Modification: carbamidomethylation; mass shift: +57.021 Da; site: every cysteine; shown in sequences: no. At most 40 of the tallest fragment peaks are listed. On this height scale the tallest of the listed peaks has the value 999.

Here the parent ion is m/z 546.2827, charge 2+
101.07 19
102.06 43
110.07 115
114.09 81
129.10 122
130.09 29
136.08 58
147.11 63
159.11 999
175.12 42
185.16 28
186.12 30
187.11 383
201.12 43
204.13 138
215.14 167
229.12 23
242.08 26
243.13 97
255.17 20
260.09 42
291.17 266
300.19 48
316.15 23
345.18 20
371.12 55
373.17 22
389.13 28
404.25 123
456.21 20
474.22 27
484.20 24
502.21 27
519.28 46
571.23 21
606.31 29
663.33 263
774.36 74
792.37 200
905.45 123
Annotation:
147.11 y1+ +K
204.13 y2+ +G
291.17 y3+ +S
404.25 y4+ +L
519.28 y5+ +D
606.31 y6+ +S
663.33 y7+ +G
792.37 y8+ +E
905.45 y9+ +I
187.11 b2+ +SV
300.19 b3+ +I
129.10 y1-H2O+
130.09 y1-NH3+
186.12 y2-H2O+
774.36 y8-H2O+
159.11 a2+
201.12 internal LS
215.14 internal IE-CO
229.12 internal DL
242.08 internal GSD-H2O
243.13 internal IE
260.09 internal GSD
316.15 internal SDL
373.17 internal GSDL
389.13 internal EGSD
102.06 Imm-E
Putative peptide: SVIEGSDLSGK - 0.99
Mods: none; Formula: C45H78N12O19; Calculated mass: 1090.5506 Da; Mass error: +0.2 ppm; Intensity explained: 86%; Backbone bonds with an ion: 9 of 10; Protein's organism: Rattus norvegicus; Measured neutral mass: 1090.551 Da; Residues the ladder does not order: S1-V2

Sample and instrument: Sample: Rattus norvegicus. Scent marks, urine or clitoral gland extracts diluted in 25 mM ammonium bicarbonate, in-solution trypsin digestion; nanoLC C18 (50 cm) 3-40% acetonitrile gradient, Q Exactive or Q Exactive HF, DDA top-10 HCD, label-free quantification. Conditions of this sample: method: nanoLC-MS/MS, data-dependent acquisition, label-free. Peptides were generated by digestion with trypsin.